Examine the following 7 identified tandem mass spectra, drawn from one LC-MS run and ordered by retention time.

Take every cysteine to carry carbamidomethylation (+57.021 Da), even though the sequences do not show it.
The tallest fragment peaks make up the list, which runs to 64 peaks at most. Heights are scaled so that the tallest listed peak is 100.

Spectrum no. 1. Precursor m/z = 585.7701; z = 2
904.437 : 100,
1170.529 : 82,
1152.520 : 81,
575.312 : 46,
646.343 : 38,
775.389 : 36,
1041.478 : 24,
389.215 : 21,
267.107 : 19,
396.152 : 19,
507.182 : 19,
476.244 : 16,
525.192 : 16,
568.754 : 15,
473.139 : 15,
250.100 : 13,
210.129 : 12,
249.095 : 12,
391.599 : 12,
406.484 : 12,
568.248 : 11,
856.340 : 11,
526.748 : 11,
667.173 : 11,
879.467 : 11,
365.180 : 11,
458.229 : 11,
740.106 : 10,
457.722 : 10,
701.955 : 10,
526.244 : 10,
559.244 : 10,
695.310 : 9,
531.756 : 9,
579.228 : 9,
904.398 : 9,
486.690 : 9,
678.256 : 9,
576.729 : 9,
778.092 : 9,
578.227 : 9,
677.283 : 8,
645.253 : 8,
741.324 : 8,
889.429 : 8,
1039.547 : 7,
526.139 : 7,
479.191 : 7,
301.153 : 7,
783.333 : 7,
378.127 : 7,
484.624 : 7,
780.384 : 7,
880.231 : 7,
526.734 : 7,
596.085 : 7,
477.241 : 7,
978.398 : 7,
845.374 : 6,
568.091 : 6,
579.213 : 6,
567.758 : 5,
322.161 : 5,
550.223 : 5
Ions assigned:
389.215 → y3 +VDR
476.244 → y4 +S
575.312 → y5 +V
646.343 → y6 +A
775.389 → y7 +E
904.437 → y8 +E
1041.478 → y9 +H
267.107 → b2 +EH
396.152 → b3 +E
525.192 → b4 +E
695.310 → b6 +AV
458.229 → y4-H2O
249.095 → b2-H2O
507.182 → b4-H2O
578.227 → b5-H2O
677.283 → b6-H2O
978.398 → b9-H2O
1170.529 → precursor
Top candidate: EHEEAVSVDR
Confidence: 99%
Precursor error: -4.8 ppm
Share of listed intensity explained: 51%
Bond coverage: 7 of 9
Protein match: S-methyl-5'-thioadenosine phosphorylase (MTAP, Q3MHF7)
Neutral mass: 1169.526 Da
Stretches of unproven order: V8-R10

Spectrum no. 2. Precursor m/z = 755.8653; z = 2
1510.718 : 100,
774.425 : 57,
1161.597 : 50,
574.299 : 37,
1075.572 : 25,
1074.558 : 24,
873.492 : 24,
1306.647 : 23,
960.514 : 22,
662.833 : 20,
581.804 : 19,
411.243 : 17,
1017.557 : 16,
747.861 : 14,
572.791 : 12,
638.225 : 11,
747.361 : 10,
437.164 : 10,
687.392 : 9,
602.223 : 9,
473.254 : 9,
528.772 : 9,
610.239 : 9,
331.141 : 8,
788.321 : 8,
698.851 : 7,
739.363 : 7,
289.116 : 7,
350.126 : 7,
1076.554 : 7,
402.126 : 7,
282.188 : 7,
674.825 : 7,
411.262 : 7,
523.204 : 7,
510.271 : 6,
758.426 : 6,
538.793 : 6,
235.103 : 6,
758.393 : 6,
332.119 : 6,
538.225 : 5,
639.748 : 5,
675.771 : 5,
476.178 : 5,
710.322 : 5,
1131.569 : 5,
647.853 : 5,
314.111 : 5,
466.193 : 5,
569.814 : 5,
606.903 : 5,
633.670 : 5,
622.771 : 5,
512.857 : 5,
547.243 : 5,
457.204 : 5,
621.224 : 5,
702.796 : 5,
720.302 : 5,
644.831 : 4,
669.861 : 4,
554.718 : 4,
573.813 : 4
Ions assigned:
411.243 → y3 +HVR
574.299 → y4 +Y
687.392 → y5 +L
774.425 → y6 +S
873.492 → y7 +V
960.514 → y8 +S
1017.557 → y9 +G
1074.558 → y10 +G
1161.597 → y11 +S
662.833 → y12++ +Y
437.164 → b4
528.772 → y10-H2O++
572.791 → y11-NH3++
1306.647 → y12-H2O
332.119 → b3-H2O
476.178 → b5-H2O
747.361 → precursor-NH3++
1510.718 → precursor
289.116 → int SGGS
747.861 → precursor-NH3++ M+1
Top candidate: DAYSGGSVSLYHVR
Confidence: 99%
Precursor error: -3.4 ppm
Share of listed intensity explained: 61%
Bond coverage: 10 of 13
Protein match: Proteasome subunit beta type-5 (PSMB5, Q32KL2)
Neutral mass: 1509.716 Da
Stretches of unproven order: D1-A2, H12-R14

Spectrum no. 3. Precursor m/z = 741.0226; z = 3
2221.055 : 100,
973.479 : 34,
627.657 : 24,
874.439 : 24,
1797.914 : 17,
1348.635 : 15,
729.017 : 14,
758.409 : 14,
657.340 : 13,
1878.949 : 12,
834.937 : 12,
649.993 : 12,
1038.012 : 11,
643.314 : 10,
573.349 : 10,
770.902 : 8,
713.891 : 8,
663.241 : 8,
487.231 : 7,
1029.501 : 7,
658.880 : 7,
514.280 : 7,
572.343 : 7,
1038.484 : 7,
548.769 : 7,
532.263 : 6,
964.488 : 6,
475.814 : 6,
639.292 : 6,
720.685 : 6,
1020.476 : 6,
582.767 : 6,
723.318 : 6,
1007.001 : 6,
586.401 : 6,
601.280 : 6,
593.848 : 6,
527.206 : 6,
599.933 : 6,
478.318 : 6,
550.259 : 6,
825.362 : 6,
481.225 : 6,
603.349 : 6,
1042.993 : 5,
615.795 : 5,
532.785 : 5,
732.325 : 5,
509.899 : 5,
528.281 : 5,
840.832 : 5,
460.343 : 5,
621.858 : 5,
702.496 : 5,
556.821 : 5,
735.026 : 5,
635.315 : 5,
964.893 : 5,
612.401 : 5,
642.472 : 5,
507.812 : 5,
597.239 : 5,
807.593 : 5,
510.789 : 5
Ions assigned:
572.343 → y5
758.409 → y7 +AD
657.340 → y12++
713.891 → y13++ +L
770.902 → y14++ +N
834.937 → y15++ +Q
1797.914 → y16 +E
1348.635 → b11
732.325 → b12++ +D
825.362 → b14++ +AD
663.241 → b5-H2O
723.318 → b12-H2O++
735.026 → precursor-H2O+++
2221.055 → precursor
Top candidate: FEM(+15.99)EQNLRQGVDADINGLR
Confidence: 90%
Precursor error: -6.0 ppm
Share of listed intensity explained: 37%
Bond coverage: 8 of 18
Protein match: Keratin, type I cytoskeletal 9 (KRT9, P35527)
Neutral mass: 2220.046 Da
Stretches of unproven order: F1-M3, R8-V11, A13-D14, I15-R19

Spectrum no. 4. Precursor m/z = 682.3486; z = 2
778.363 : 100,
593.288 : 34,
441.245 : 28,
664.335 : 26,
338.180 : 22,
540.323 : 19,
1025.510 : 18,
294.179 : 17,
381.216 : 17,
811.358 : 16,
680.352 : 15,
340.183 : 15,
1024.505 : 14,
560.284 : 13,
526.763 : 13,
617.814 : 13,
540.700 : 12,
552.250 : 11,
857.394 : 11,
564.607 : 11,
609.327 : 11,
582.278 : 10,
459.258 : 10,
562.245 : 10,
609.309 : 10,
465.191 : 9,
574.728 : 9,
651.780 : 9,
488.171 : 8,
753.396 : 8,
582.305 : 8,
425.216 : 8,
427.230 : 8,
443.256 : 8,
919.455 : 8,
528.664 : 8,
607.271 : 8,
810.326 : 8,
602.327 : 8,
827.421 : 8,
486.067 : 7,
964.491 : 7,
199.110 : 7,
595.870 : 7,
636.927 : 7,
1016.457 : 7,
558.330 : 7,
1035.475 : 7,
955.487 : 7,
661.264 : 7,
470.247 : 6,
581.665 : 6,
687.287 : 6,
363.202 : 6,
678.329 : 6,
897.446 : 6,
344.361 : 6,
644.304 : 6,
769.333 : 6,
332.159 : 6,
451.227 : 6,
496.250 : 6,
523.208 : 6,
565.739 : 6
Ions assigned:
381.216 → y3 +FSK
593.288 → y5 +PD
664.335 → y6 +A
778.363 → y8 +GG
1024.505 → y10 +FV
617.814 → y12++ +PL
340.183 → b3 +EPL
363.202 → y3-H2O
560.284 → y11-H2O++
609.309 → y12-NH3++
753.396 → b8-H2O
199.110 → a2
Top candidate: EPLFVGGAPDFSK
Confidence: 90%
Precursor error: +0.5 ppm
Share of listed intensity explained: 35%
Bond coverage: 6 of 12
Protein match: Agrin (AGRN, A0A3Q1LTY7)
Neutral mass: 1362.683 Da
Stretches of unproven order: P2-L3, F4-V5, P9-D10, F11-K13

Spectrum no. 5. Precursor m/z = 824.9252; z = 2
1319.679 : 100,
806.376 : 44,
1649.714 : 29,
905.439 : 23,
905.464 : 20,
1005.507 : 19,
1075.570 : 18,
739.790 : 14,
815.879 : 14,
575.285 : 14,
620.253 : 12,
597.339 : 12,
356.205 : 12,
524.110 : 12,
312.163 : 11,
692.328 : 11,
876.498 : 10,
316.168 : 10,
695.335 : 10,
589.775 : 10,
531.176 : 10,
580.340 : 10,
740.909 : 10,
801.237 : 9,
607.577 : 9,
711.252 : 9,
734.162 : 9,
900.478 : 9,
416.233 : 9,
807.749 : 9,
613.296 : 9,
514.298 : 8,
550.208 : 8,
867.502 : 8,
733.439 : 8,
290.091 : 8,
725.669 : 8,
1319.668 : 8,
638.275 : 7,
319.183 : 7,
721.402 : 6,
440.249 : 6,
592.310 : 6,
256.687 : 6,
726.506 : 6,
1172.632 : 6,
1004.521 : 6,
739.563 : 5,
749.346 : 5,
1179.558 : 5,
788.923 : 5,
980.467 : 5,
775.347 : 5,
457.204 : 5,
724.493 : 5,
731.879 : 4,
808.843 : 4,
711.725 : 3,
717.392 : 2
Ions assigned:
806.376 → y7
905.439 → y8 +V
1004.521 → y9 +V
1075.570 → y10 +A
1319.679 → y12 +PF
900.478 → b9
514.298 → int PFAVV
Top candidate: ESIPFAVVGSCEVVR
Confidence: 90%
Precursor error: +4.1 ppm
Share of listed intensity explained: 31%
Bond coverage: 6 of 14
Protein match: Septin-1 (SEPTIN1, A5PJU9)
Neutral mass: 1647.836 Da
Stretches of unproven order: E1-I3, P4-F5, S10-R15

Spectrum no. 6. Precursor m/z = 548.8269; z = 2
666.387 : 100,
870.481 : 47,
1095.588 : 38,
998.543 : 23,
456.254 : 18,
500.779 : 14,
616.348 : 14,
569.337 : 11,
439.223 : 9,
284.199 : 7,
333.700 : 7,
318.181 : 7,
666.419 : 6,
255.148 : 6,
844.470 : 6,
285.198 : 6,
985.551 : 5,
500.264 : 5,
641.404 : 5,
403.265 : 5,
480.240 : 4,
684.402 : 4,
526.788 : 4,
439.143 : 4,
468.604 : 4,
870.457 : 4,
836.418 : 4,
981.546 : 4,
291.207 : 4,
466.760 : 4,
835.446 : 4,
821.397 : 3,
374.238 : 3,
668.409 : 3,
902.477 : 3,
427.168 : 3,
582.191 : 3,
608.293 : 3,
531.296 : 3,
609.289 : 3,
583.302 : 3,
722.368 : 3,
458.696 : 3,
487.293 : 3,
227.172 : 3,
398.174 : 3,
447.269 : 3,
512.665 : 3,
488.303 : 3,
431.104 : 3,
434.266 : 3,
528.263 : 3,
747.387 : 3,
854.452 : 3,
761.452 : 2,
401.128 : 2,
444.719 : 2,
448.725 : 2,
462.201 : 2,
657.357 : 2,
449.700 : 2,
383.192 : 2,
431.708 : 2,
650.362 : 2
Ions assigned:
456.254 → y4
569.337 → y5 +L
666.387 → y6 +P
333.700 → y6++
870.481 → y8 +GF
227.172 → b2 +LL
284.199 → b3 +G
641.404 → b6 +FPL
255.148 → y2-NH3
439.223 → y4-NH3
318.181 → int LGF
Top candidate: LLGFPLPSPR
Confidence: 99%
Precursor error: -4.4 ppm
Share of listed intensity explained: 46%
Bond coverage: 5 of 9
Protein match: Oocyte-expressed protein homolog (OOEP, A0JNQ6)
Neutral mass: 1095.639 Da
Stretches of unproven order: P7-R10

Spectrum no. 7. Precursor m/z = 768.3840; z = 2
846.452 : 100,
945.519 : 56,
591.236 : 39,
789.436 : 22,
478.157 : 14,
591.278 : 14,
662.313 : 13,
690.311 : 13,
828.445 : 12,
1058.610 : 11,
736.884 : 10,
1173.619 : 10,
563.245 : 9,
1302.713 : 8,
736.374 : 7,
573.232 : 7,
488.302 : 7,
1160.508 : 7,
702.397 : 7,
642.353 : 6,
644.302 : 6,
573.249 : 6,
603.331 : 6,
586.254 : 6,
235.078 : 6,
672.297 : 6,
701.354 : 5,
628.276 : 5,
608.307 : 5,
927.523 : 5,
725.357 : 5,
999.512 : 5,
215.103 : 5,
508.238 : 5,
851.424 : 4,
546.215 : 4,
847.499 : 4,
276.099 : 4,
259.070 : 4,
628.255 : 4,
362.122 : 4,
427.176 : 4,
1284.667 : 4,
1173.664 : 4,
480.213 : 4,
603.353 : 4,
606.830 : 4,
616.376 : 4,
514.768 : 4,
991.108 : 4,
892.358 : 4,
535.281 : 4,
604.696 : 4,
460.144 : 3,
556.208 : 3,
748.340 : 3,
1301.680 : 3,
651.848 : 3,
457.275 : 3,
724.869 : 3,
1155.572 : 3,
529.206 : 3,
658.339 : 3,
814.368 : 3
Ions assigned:
488.302 → y4
603.331 → y5 +D
702.397 → y6 +V
789.436 → y7 +S
846.452 → y8 +G
945.519 → y9 +V
1058.610 → y10 +L
1173.619 → y11 +D
1301.680 → y12 +Q
724.869 → y13++ +M(+15.99)
235.078 → b2 +SM(+15.99)
478.157 → b4 +QD
591.236 → b5 +L
690.311 → b6 +V
828.445 → y8-H2O
927.523 → y9-H2O
1284.667 → y12-NH3
642.353 → y12-H2O++
460.144 → b4-H2O
573.232 → b5-H2O
672.297 → b6-H2O
563.245 → a5
662.313 → a6
215.103 → int VD
276.099 → int M(+15.99)Q
Top candidate: SM(+15.99)QDLVGSVDDLLK
Confidence: 99%
Precursor error: -0.9 ppm
Share of listed intensity explained: 66%
Bond coverage: 10 of 13
Neutral mass: 1534.753 Da
Stretches of unproven order: D11-K14

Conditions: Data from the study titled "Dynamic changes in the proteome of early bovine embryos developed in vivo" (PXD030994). In terms of species, the sample is from Bos taurus. Conditions of this sample: strain: Holstein (donor dams); material: pooled embryos; setting: developed in vivo; time: 8-12 cell stage. Digestion: trypsin. Spectra from timsTOF Pro.